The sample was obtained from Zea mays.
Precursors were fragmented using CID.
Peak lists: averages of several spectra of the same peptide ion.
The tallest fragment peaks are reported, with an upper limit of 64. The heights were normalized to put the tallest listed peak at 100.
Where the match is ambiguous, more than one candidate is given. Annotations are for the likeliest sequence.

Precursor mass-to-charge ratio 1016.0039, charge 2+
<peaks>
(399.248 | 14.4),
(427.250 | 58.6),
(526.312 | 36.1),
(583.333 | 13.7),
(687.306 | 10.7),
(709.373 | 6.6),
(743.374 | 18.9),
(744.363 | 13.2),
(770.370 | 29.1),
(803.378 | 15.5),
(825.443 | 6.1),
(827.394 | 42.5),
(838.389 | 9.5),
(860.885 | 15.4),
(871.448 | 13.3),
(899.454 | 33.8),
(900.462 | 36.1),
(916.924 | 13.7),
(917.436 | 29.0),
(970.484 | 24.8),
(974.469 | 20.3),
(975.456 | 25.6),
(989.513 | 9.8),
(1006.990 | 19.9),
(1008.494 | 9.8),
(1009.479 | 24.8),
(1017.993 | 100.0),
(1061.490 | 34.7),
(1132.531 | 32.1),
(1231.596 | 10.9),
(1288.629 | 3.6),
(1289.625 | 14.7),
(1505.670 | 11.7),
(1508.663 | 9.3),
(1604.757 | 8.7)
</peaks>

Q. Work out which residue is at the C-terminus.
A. Arginine, symbol R.

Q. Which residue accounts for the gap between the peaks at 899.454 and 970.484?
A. The two peaks differ by 71.030; this matches alanine (A), residue mass 71.037.

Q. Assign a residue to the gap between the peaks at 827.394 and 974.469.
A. Difference 147.075, in line with phenylalanine (F) (residue mass 147.068).

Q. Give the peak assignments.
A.
427.250	b4
827.394	y7
526.312	b5
900.462	b9+i
1061.490	y9
899.454	b9
1132.531	y10
770.370	y6
917.436	y17(2+)+i
970.484	b10
974.469	y8
1006.990	parent-18(2+)
743.374	b7
583.333	b6
916.924	y17(2+)
871.448	a9
1505.670	y14
1231.596	y11
1604.757	y15
1288.629	y12

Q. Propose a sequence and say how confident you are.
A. VVLDVGC(cam)GVASFGGYLFDR
Certainty: 0.99

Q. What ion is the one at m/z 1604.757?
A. m/z 1604.757 is labelled y15, which refers to the last 15 residues (VGCGVASFGGYLFDR), charge 1+.